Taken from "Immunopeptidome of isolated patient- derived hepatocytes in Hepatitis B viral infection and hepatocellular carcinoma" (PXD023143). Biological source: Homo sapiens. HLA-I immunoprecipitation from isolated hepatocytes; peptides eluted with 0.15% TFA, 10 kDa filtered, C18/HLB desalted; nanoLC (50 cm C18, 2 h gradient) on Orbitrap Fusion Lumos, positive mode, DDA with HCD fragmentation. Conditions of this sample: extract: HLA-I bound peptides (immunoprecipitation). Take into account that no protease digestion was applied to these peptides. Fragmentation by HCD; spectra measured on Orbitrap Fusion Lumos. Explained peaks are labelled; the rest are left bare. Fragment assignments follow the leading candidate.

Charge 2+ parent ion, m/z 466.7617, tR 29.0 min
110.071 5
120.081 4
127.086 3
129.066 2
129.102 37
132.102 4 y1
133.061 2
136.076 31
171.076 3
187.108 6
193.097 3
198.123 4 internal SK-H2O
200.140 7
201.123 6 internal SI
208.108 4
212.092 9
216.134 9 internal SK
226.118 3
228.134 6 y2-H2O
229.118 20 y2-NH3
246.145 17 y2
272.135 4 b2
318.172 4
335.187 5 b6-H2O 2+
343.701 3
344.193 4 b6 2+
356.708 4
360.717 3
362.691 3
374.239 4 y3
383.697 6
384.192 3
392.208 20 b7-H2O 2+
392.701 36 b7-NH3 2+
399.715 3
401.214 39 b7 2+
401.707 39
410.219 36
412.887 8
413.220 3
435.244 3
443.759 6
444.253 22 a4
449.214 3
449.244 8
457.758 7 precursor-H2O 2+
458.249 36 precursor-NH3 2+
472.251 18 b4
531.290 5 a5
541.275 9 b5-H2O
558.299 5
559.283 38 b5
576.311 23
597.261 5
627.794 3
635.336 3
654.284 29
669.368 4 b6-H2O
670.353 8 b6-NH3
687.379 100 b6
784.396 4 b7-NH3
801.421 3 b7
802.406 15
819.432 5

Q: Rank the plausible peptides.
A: RDSISKNL
Certainty: 99%

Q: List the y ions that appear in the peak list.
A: y1, y2 and y3.